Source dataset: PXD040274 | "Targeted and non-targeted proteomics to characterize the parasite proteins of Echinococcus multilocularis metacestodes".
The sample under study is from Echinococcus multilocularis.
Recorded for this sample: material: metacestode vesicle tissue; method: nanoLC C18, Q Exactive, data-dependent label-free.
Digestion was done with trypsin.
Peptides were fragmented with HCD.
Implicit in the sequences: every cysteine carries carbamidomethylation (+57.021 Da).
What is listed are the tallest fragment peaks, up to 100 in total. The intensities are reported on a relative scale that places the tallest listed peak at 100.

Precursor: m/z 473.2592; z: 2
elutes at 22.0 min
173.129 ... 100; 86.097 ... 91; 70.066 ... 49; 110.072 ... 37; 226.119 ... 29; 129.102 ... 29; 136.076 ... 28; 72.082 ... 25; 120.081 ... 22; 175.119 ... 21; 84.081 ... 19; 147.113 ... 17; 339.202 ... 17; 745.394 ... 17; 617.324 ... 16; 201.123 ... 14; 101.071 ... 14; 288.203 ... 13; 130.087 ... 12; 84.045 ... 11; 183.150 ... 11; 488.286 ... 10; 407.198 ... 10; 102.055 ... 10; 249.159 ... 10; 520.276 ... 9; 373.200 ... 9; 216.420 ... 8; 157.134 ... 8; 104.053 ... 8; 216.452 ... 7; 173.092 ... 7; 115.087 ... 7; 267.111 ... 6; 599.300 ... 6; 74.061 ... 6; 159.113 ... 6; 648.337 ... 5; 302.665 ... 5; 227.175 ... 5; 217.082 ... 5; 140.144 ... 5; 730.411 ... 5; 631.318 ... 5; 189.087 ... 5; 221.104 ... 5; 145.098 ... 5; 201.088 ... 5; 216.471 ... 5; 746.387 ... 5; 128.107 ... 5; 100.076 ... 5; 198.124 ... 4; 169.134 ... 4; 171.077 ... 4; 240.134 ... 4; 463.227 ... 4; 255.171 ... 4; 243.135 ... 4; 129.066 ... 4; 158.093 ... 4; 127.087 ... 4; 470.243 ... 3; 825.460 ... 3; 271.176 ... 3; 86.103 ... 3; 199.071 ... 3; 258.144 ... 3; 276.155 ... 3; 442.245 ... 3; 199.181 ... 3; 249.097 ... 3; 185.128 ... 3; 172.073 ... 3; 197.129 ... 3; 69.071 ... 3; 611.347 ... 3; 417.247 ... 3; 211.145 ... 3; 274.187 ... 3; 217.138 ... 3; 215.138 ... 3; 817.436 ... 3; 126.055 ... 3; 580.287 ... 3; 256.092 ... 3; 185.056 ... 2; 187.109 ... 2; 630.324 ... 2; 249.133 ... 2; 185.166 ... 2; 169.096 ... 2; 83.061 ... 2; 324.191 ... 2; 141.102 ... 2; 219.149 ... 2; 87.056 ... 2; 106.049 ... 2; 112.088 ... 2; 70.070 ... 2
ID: TVPQIMEK
Confidence: confident, 99%
Modified residues: none; Chemical formula: C41H72N10O13S; Calculated monoisotopic mass: 944.5001 Da; Mass error: +4.0 ppm; Cleavages seen: 6 of 7; Protein match: Phosphoglycerate kinase (EmuJ_001043100, A0A068YDR2); Residues: 263-270; Species: Echinococcus multilocularis; Neutral mass: 944.504 Da
Peak identities: y1 = 147.113 | y2 = 276.155 | y3 = 407.198 | y4 = 520.276 | y5 = 648.337 | y6 = 745.394 | y6^2+ = 373.200 | b2 = 201.123 | y1-18 = 129.102 | y1-17 = 130.087 | y2-18 = 258.144 | y5-18 = 630.324 | y5-17 = 631.318 | a1 = 74.061 | a2 = 173.129 | internal VP-28 = 169.134 | internal VP = 197.129 | internal PQ-28 = 198.124 | internal PQ = 226.119 | internal PQI = 339.202 | internal PQIM = 470.243 | immonium P = 70.066 | immonium V = 72.082 | immonium E-18 = 84.045 | immonium K-17 = 84.081 | immonium L/I = 86.097 | immonium Q = 101.071 | immonium E = 102.055 | immonium M = 104.053